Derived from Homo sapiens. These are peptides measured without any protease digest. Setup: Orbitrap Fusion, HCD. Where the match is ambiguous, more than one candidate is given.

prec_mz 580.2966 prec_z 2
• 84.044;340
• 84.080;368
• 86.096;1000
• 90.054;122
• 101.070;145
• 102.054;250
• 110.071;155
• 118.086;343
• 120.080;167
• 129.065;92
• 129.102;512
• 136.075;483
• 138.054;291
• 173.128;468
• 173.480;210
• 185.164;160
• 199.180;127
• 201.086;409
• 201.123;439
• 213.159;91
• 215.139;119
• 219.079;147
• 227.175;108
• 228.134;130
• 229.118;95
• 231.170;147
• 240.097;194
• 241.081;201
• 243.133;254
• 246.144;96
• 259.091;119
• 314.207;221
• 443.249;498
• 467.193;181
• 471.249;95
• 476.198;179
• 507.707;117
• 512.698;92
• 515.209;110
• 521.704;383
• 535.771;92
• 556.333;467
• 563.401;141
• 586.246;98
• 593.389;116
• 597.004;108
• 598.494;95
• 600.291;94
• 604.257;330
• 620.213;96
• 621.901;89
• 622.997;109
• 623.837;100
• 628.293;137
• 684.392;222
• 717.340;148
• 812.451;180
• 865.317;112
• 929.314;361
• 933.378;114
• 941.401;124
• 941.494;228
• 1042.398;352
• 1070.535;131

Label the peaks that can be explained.
90.054	y1 +A
476.198	y4 +QEE
604.257	y5 +Q
717.340	y6 +I
201.123	b2 +SL
314.207	b3 +L
443.249	b4 +E
556.333	b5 +I
684.392	b6 +Q
812.451	b7 +Q
941.494	b8 +E
1070.535	b9 +E
201.086	y2-H2O
586.246	y5-H2O
173.128	a2
515.209	internal QQEE
84.044	imm(E-H2O)
86.096	imm(L/I)
101.070	imm(Q)
102.054	imm(E)

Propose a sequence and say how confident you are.
SLLEIQQEEA
Confidence: secure

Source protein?
GRB10-interacting GYF protein 2 (GIGYF2, Q6Y7W6), residues 1001 to 1010.

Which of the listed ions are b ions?
b2, b3, b4, b5, b6, b7, b8 and b9.

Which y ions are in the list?
y1, y4, y5 and y6.